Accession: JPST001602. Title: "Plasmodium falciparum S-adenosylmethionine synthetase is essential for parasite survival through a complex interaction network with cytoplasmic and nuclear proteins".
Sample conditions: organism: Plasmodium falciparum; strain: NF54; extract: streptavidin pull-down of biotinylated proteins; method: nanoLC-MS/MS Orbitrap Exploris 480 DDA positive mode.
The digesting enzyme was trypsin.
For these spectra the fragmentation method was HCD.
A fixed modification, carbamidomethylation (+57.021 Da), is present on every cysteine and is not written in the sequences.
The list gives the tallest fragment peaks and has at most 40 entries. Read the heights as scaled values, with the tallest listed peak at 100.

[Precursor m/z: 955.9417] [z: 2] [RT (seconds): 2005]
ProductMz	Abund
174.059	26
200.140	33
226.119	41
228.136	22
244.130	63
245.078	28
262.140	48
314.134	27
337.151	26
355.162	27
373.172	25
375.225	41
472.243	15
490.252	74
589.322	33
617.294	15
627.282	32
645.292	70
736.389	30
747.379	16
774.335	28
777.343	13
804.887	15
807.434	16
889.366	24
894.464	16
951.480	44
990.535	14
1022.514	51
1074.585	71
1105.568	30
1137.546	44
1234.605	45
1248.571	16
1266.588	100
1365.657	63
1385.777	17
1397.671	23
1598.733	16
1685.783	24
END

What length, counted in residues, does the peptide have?
It has 17 residues.

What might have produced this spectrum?
1. (+42.01)-MEDKVEDAGSAFVDLDK [0.99]

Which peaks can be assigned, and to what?
262.14 = y2 | 375.23 = y3 | 490.25 = y4 | 589.32 = y5 | 736.39 = y6 | 807.43 = y7 | 894.46 = y8 | 951.48 = y9 | 1022.51 = y10 | 1137.55 = y11 | 1266.59 = y12 | 1365.66 = y13 | 747.38 = y14++ | 804.89 = y15++ | 174.06 = b1 | 645.29 = b5 | 774.34 = b6 | 889.37 = b7 | 244.13 = y2-H2O | 472.24 = y4-H2O | 1248.57 = y12-H2O | 627.28 = b5-H2O | 617.29 = a5 | 245.08 = int ED | 355.16 = int EDK-H2O | 373.17 = int EDK

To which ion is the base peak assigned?
At m/z 1266.588: y12, corresponding to the last 12 residues (EDAGSAFVDLDK), charge 1+.